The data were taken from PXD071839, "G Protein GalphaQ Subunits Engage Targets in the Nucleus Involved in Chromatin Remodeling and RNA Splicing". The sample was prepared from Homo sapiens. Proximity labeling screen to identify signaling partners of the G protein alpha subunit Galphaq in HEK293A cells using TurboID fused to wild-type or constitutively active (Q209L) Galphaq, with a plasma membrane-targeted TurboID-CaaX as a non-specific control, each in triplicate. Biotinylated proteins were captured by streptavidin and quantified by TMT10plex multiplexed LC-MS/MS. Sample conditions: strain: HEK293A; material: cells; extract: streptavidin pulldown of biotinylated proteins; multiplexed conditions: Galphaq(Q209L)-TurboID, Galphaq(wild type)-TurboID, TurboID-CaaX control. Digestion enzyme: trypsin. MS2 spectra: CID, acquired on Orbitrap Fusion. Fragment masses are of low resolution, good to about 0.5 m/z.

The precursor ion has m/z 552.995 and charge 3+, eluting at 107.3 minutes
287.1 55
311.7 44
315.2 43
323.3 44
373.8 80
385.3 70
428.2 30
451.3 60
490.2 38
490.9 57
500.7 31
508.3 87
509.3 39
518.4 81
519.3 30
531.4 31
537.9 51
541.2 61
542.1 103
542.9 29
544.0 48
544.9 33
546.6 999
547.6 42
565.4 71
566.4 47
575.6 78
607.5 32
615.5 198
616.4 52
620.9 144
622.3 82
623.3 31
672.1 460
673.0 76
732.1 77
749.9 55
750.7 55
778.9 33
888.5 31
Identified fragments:
451.3	y_1 +K[+304.2071]
508.3	y_2 +G
565.4	y_3 +G
622.3	y_4 +G
615.5	y_9++
672.1	y_10++ +L
749.9	y_12++ +GV
315.2	b_4
428.2	b_5 +L
541.2	b_6 +L
888.5	b_9 +HPI
518.4	b_10++ +F
546.6	b_11++ +G
509.3	y_2 M+1
623.3	y_4 M+1
Putative peptide: TGGVLLHPIFGGGK[+304.2071]
ID confidence: confident, 99%
PTMs: a TMTpro tag on K14 | Protein match: Transcription initiation factor TFIID subunit 2 (TAF2, Q6P1X5) | Precursor neutral mass: 1655.963 Da | Residues whose order the peaks leave open: T1-G2, G3-V4, H7-I9